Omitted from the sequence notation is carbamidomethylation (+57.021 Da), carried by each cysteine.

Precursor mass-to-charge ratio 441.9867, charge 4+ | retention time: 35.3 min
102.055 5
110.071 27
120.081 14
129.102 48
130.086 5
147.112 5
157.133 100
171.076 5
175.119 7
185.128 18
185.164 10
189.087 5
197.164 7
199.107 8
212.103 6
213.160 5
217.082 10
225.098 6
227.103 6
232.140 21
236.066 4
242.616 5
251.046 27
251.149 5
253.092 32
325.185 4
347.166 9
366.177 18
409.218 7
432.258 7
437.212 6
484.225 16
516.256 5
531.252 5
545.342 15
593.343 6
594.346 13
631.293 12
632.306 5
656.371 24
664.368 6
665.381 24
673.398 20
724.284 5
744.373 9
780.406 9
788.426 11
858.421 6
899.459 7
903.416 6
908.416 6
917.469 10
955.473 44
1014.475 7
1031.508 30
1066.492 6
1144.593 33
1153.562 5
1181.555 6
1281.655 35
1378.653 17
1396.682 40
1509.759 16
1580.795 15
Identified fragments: y1 +K = 147.112; y3 +RE = 432.258; y4 +L = 545.342; y5 +Q = 673.398; y6 +D = 788.426; y7 +E = 917.469; y8 +N = 1031.508; y8^2+ = 516.256; y9 +L = 1144.593; y10 +H = 1281.655; y11 +D = 1396.682; y12 +I = 1509.759; y13 +A = 1580.795; b2 +AL = 185.128; y1-H2O = 129.102; y1-NH3 = 130.086; y5-NH3 = 656.371; y7-H2O = 899.459; y8-NH3 = 1014.475; y11-H2O = 1378.653; a2 = 157.133; internal DH-CO = 225.098; internal HL = 251.149; internal DH = 253.092; internal IDH = 366.177; internal AIDH = 437.212; E immonium = 102.055; H immonium = 110.071
Possible sequences:
1. ALAIDHLNEDQLREK (high)
Elemental formula: C75H125N23O26; Monoisotopic mass: 1763.9166 Da; Precursor mass error: +0.6 ppm; From protein: Troponin T, cardiac muscle (Tnnt2, P50752); Residues: 231-245; Order not fixed by the main ion series: A1-L2, R13-E14

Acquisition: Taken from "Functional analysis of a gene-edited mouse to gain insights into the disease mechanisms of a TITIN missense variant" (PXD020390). The sample derives from Mus musculus. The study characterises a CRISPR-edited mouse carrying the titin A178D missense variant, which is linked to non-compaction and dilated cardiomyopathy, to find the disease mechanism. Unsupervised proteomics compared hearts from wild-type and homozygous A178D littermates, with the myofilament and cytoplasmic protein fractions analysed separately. Sample conditions: material: heart. The peptides come from proteins digested with trypsin. Spectrometer: Q Exactive.